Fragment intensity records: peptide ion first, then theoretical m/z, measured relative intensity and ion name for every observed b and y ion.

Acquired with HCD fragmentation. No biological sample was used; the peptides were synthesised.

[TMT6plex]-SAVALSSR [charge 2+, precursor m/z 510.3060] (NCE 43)
175.119 79 y1
262.151 11 y2
317.202 19 b1
349.183 7 y3
388.239 35 b2
462.267 6 y4
487.308 63 b3
533.304 10 y5
558.345 100 b4
632.373 8 y6
671.429 25 b5
703.410 14 y7
758.461 12 b6

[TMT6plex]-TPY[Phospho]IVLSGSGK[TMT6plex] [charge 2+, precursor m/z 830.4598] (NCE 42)
331.218 100 b1
376.276 20 y1
433.297 25 y2
520.329 18 y3
577.351 36 y4
664.383 56 y5
671.300 8 b3
777.467 35 y6
784.384 6 b4
876.535 20 y7
883.453 4 b5
989.619 7 y8
996.537 2 b6
1329.702 6 y10

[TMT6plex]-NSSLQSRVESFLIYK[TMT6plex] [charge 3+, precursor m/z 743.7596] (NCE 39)
344.213 25 b1
376.276 93 y1
431.245 14 b2
501.780 32 b7(2+)
518.277 24 b3
539.339 100 y2
551.314 4 b8(2+)
615.836 34 b9(2+)
631.361 32 b4
652.423 57 y3
659.352 14 b10(2+)
732.886 34 b11(2+)
735.930 8 y10(2+)
759.420 31 b5
765.507 27 y4
789.428 54 b12(2+)
799.959 4 y11(2+)
845.970 27 b13(2+)
900.017 8 y13(2+)
912.576 15 y5
927.502 11 b14(2+)
943.533 13 y14(2+)
999.608 17 y6
1128.650 6 y7
1227.719 7 y8

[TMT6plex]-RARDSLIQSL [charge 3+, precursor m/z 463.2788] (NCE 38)
132.102 50 y1
219.134 39 y2
307.208 9 b3(2+)
347.193 2 y3
364.722 28 b4(2+)
386.271 3 b1
408.238 35 b5(2+)
464.780 100 b6(2+)
521.322 87 b7(2+)
585.351 46 b8(2+)
628.867 6 b9(2+)
928.553 3 b6
1041.637 2 b7

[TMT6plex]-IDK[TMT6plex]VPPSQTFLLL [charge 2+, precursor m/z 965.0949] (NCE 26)
245.186 1 y2
343.254 1 b1
458.281 5 b2
662.405 5 b8(2+)
712.929 10 b9(2+)
786.464 40 b10(2+)
815.539 2 b3
843.006 100 b11(2+)
899.548 80 b12(2+)
914.608 22 b4
1015.582 13 y9
1323.804 1 b8

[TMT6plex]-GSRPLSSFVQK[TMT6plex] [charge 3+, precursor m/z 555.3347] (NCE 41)
252.671 3 y2(2+)
265.666 16 b3(2+)
287.192 8 b1
302.205 1 y3(2+)
314.192 3 b4(2+)
370.734 4 b5(2+)
374.224 11 b2
376.276 88 y1
414.250 5 b6(2+)
457.766 20 b7(2+)
504.334 100 y2
530.325 14 b3
531.301 34 b8(2+)
567.840 8 y8(2+)
580.835 18 b9(2+)
603.403 55 y3
644.864 16 b10(2+)
750.471 18 y4
827.494 2 b6
837.503 17 y5
914.526 7 b7
924.535 17 y6
1037.619 3 y7
1061.594 14 b8
1134.672 20 y8
1160.662 8 b9
1288.721 5 b10

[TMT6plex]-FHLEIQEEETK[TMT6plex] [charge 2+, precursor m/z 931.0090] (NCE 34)
376.276 76 y1
377.239 61 b1
477.323 38 y2
514.298 80 b2
606.366 29 y3
627.382 36 b3
735.409 41 y4
756.424 100 b4
864.451 38 y5
869.508 45 b5
992.510 49 y6
1105.594 58 y7
1234.636 48 y8
1347.720 36 y9
1484.779 25 y10

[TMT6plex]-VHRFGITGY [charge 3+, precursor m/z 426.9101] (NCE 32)
182.081 100 y1
233.652 1 b2(2+)
239.103 40 y2
311.703 9 b3(2+)
329.239 10 b1
340.150 2 y3
385.237 4 b4(2+)
413.748 56 b5(2+)
466.298 6 b2
470.290 33 b6(2+)
520.814 33 b7(2+)
549.325 56 b8(2+)
826.489 6 b5

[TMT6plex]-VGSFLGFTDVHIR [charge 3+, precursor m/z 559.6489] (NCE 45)
175.119 35 y1
213.135 10 y3(2+)
262.669 3 y4(2+)
288.203 16 y2
320.182 1 y5(2+)
329.239 22 b1
386.260 26 b2
425.262 19 y3
473.292 100 b3
524.330 46 y4
620.361 70 b4
639.357 16 y5
733.445 15 b5
740.405 19 y6
790.466 21 b6
887.473 5 y7
937.534 1 b7
944.495 14 y8
1057.579 1 y9
1153.609 1 b9

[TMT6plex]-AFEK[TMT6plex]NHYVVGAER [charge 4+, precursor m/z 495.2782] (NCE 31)
175.119 11 y1
301.207 2 b1
375.199 2 y3
395.898 55 b6(3+)
432.220 33 y4
448.276 2 b2
450.252 32 b7(3+)
465.743 3 y8(2+)
467.792 11 b4(2+)
483.275 17 b8(3+)
516.298 3 b9(3+)
524.813 100 b5(2+)
531.289 71 y5
535.305 1 b10(3+)
577.318 2 b3
593.343 81 b6(2+)
601.998 1 b12(3+)
630.357 66 y6
674.874 5 b7(2+)
724.409 1 b8(2+)
793.420 16 y7

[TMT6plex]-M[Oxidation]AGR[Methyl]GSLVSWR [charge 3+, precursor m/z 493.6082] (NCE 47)
175.119 100 y1
274.153 8 y4(2+)
361.198 12 y2
377.206 4 b1
448.230 48 y3
448.243 3 b2
487.780 3 y8(2+)
505.264 9 b3
516.291 11 y9(2+)
547.299 39 y4
551.809 37 y10(2+)
559.813 5 b9(2+)
660.383 15 y5
747.415 10 y6
804.436 27 y7
932.518 6 b7

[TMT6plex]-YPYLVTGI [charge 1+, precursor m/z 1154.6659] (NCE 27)
290.171 2 y3
389.239 2 y4
393.234 75 b1
490.286 5 b2
502.324 2 y5
653.350 26 b3
762.440 46 y7
766.434 72 b4
865.502 100 b5
966.550 42 b6
1023.571 14 b7

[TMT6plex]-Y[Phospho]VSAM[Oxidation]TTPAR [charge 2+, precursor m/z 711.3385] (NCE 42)
175.119 100 y1
246.156 4 y2
343.209 84 y3
444.257 77 y4
473.200 64 b1
545.304 29 y5
572.268 27 b2
659.300 29 b3
730.337 51 b4
877.373 5 b5

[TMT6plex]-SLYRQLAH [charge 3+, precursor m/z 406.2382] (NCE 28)
156.077 58 y1
227.114 5 y2
317.202 2 b1
340.198 1 y3
375.229 8 b4(2+)
430.286 9 b2
439.258 16 b5(2+)
495.800 39 b6(2+)
531.319 100 b7(2+)
593.350 3 b3
877.509 1 b5